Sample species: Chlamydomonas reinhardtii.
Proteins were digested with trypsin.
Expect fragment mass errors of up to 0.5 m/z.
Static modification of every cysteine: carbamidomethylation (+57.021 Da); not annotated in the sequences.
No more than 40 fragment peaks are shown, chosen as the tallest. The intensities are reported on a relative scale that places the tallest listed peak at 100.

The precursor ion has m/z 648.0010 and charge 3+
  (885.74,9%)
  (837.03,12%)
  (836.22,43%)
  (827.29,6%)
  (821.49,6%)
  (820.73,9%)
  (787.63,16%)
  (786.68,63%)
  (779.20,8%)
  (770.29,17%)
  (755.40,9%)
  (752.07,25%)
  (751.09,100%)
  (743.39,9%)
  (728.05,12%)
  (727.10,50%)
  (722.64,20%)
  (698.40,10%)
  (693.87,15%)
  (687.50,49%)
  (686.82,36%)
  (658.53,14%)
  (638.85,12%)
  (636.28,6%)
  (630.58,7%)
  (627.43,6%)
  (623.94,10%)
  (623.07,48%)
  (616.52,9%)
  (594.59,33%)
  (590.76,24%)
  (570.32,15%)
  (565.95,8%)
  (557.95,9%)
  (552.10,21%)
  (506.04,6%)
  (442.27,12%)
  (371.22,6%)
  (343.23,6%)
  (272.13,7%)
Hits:
* TAVVAGAGAGGSGYAGAAVAAHR: firm, 99%
Mods: none
Elemental formula: C82H132N28O27
Calculated monoisotopic mass: 1940.9817 Da
Matched intensity: 61%
Backbone bonds with an ion: 10 of 22
Neutral mass: 1940.981 Da
Ion assignments:
* 272.13 = b3
* 343.23 = a4
* 371.22 = b4
* 442.27 = b5
* 557.95 = y20 3+
* 565.95 = y12 2+
* 570.32 = b7
* 590.76 = y21 3+
* 594.59 = y13 2+
* 623.07 = y14 2+
* 627.43 = b8
* 658.53 = y15 2+
* 686.82 = y16 2+
* 698.40 = b9
* 722.64 = y17 2+
* 751.09 = y18 2+
* 755.40 = b10
* 786.68 = y19 2+
* 836.22 = y20 2+
* 885.74 = y21 2+